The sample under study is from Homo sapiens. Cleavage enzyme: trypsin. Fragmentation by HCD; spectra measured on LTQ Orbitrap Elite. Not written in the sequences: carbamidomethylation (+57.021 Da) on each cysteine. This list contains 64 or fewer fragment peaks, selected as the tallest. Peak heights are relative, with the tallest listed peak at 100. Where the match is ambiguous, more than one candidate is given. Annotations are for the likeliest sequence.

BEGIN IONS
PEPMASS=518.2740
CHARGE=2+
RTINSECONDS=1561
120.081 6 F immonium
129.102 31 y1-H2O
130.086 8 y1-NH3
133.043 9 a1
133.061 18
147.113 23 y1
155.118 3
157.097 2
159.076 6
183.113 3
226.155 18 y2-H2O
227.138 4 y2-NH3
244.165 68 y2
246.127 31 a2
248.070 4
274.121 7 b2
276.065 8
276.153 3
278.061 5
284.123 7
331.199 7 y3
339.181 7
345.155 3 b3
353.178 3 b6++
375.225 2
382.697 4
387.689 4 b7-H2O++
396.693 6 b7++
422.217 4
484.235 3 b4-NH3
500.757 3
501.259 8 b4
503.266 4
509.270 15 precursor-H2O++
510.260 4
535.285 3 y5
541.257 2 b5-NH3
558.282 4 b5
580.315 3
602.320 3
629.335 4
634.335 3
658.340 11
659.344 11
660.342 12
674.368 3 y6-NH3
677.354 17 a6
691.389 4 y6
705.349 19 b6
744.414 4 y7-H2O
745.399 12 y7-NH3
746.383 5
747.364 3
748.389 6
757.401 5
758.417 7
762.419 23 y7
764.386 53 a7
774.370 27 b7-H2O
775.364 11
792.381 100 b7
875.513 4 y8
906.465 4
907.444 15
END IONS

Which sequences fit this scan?
CLARGFSPK
Probability correct: 0.99

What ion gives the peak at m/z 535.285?
m/z 535.285 is assigned as y5, that is, the last 5 residues (GFSPK), charge 1+.

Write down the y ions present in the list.
y1, y2, y3, y5, y6, y7 and y8.

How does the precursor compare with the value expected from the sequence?
Error in ppm: +0.3 (calculated m/z 518.2738).